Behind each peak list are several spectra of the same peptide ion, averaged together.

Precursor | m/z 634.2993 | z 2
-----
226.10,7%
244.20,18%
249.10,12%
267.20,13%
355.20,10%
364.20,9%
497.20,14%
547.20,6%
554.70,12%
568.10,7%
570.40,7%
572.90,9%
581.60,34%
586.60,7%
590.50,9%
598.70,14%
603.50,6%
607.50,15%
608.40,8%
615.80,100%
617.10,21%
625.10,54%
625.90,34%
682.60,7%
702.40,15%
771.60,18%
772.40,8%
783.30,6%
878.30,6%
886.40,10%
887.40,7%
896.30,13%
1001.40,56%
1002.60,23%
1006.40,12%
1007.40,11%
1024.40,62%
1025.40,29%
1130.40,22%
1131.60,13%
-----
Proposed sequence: HEDDANTLQPK
Posterior probability: 0.99
Matched intensity: 58%
Bond coverage: 8 of 10
Source protein: Mediator of RNA polymerase II transcription subunit 7 (med7, O60104)
Organism: Schizosaccharomyces pombe
Stretches of unproven order: N6-T7, P10-K11
Explained peaks: 244.20 -> y2 +PK | 771.60 -> y7 | 886.40 -> y8 +D | 1001.40 -> y9 +D | 1130.40 -> y10 +E | 267.20 -> b2 +HE | 497.20 -> b4 +DD | 568.10 -> b5 +A | 783.30 -> b7 +NT | 896.30 -> b8 +L | 1024.40 -> b9 +Q | 226.10 -> y2-H2O | 355.20 -> y3-NH3 | 249.10 -> b2-H2O | 364.20 -> b3-H2O | 878.30 -> b8-H2O | 1006.40 -> b9-H2O | 625.10 -> precursor-H2O++ | 772.40 -> y7 isotope | 887.40 -> y8 isotope | 1002.60 -> y9 isotope | 1025.40 -> b9 isotope | 1131.60 -> y10 isotope

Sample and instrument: organism=Schizosaccharomyces pombe. The spectra were recorded with CID fragmentation. Fragment tolerance: 0.5 m/z.